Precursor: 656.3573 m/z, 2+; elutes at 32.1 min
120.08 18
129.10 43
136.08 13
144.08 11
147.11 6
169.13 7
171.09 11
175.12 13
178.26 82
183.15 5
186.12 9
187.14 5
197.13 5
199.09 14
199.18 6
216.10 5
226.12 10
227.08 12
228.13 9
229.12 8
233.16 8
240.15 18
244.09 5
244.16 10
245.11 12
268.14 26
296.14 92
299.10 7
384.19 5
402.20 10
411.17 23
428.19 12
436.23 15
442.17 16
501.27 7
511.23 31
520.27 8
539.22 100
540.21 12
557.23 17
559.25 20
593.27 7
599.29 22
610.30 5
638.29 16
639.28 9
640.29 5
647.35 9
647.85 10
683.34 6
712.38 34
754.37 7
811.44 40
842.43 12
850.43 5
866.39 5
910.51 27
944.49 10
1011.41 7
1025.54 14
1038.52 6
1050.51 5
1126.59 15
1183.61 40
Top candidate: KGTDVVLYGFGR (prob. 0.99)
Mods: none
Formula: C60H94N16O17
Calculated mass: 1310.6983 Da
Precursor error: +1.3 ppm
Stretches of unproven order: G9-G11
Assignments:
120.08: immonium F
136.08: immonium Y
175.12: y1+
186.12: b2+
384.19: b4-H2O+
402.20: b4+
436.23: y4+
501.27: b5+
599.29: y5+
647.35: prec-H2O++
647.85: prec-NH3++
712.38: y6+
811.44: y7+
910.51: y8+
1025.54: y9+
1126.59: y10+
1183.61: y11+

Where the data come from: Digestion: trypsin. Instrument: Orbitrap Fusion Lumos (fragmentation by HCD).